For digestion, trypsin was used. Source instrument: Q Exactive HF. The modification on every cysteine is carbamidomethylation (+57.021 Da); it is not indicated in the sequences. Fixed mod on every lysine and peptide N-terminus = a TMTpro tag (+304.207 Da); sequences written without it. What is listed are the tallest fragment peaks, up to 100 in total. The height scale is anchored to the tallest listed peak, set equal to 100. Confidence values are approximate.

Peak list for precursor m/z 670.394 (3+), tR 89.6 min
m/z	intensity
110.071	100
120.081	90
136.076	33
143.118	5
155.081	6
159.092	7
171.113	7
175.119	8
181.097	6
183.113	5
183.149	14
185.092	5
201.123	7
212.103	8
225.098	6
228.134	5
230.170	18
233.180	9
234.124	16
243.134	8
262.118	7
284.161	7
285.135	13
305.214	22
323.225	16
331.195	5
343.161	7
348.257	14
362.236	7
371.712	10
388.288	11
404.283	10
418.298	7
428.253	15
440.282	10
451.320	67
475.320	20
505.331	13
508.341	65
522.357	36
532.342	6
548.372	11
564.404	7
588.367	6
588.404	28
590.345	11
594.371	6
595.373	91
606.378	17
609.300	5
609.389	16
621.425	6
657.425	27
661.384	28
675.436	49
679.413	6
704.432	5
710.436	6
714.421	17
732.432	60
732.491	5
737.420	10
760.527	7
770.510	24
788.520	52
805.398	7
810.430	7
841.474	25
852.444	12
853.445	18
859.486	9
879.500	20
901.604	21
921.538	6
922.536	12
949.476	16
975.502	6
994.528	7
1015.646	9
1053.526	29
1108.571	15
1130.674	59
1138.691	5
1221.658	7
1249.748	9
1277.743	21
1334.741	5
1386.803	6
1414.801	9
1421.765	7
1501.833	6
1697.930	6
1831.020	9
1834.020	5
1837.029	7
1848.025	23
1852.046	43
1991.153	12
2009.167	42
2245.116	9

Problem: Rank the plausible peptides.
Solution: GLLSLLNDFHSGK (confidence 99%)

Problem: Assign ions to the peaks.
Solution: 110.071 is Imm-H, 120.081 is Imm-F, 183.113 is internal-LS-H2O, 201.123 is internal-LS, 225.098 is internal-HS, 228.134 is internal-LN, 285.135 is internal-FH, 305.214 is whole tag, 343.161 is internal-LND, 362.236 is b1, 428.253 is internal-SLLN, 451.320 is y1, 475.320 is b2, 508.341 is y2, 588.404 is b3, 595.373 is y3, 657.425 is b4-H2O, 675.436 is b4, 714.421 is y4-H2O, 732.432 is y4, 760.527 is a5, 770.510 is b5-H2O, 788.520 is b5, 879.500 is y5, 901.604 is b6, 994.528 is y6, 1015.646 is b7, 1108.571 is y7, 1130.674 is b8, 1221.658 is y8, 1249.748 is a9, 1277.743 is b9, 1334.741 is y9, 1386.803 is a10, 1414.801 is b10, 1421.765 is y10, 1501.833 is b11, 2009.167 is parent

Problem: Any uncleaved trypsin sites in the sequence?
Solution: None were missed.

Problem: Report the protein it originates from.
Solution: Coiled-coil domain containing 28A (Ccdc28a, A0A8I5ZQU5), residues 91 to 103; the same sequence is also encoded elsewhere (other genes: 1).